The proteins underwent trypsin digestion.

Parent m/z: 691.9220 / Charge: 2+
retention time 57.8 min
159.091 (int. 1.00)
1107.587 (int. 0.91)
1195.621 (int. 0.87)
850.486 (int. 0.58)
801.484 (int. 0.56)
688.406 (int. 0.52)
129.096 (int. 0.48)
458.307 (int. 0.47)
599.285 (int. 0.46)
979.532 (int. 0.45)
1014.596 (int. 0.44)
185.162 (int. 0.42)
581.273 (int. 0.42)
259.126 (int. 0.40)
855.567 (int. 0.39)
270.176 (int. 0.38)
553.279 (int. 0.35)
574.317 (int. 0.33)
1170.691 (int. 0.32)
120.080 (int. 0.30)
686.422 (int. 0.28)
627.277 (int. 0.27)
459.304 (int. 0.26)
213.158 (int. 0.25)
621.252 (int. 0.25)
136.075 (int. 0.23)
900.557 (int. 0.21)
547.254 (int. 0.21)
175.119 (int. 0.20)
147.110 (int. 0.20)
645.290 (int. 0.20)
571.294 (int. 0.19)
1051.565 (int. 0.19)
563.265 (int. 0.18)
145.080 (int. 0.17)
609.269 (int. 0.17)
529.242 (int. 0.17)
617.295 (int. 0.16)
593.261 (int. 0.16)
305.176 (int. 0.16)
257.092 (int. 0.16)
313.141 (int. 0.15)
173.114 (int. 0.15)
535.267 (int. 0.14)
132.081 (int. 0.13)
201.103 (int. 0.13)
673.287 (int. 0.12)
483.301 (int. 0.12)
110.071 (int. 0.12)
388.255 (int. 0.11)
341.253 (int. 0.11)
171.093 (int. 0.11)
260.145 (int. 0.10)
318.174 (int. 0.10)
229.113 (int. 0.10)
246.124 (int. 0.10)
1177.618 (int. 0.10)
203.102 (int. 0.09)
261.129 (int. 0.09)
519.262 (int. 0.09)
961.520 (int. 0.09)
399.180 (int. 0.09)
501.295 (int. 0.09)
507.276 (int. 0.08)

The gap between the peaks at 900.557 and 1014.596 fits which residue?
The residue mass of asparagine (N) is 114.043, which matches the gap of 114.039.

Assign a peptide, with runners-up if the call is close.
#1 VLGVNVLGNLVASK (confident)

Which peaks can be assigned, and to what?
y_3 = 305.176, y_7 = 688.406, y_8 = 801.484, y_9 = 900.557, y_10 = 1014.596, y_12 = 1170.691, b_2 = 213.158, b_3 = 270.176, b_5 = 483.301, a_2 = 185.162

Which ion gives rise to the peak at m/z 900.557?
The ion y_9 gives the peak at m/z 900.557; it corresponds to the last 9 residues (VLGNLVASK), charge 1+.

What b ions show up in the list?
b2, b3 and b5.

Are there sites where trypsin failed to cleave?
No site was missed.